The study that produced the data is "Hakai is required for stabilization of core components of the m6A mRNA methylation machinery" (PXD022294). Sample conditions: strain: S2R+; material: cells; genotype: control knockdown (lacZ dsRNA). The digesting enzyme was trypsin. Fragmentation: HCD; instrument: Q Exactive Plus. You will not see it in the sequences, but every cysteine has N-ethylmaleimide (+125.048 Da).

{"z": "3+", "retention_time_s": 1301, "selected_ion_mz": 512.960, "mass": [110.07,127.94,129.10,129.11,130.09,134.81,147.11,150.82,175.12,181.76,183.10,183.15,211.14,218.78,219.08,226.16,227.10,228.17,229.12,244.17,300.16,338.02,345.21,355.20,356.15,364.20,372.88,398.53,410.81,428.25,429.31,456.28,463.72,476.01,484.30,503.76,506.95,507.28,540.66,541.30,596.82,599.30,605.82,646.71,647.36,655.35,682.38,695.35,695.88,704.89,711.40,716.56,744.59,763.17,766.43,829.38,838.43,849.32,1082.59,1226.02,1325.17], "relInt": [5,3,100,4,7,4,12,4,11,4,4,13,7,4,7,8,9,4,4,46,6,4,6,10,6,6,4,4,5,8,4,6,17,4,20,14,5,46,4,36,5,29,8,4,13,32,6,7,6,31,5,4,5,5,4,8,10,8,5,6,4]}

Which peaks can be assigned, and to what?
147.11: y1
244.17: y2
599.30: y5
300.16: y5++
364.20: y6++
428.25: y7++
541.30: y9++
605.82: y10++
655.35: y11++
704.89: y12++
228.17: b2
456.28: b4
682.38: b6
647.36: b11++
695.88: b12++
129.10: y1-H2O
130.09: y1-NH3
226.16: y2-H2O
355.20: y3-H2O
596.82: y10-H2O++
211.14: b2-NH3
506.95: precursor-H2O+++
507.28: precursor-NH3+++
227.10: internal-EP
229.12: internal-VE
356.15: internal-EPE

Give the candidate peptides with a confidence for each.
{"KVVEPEKKPEEPK": 0.99}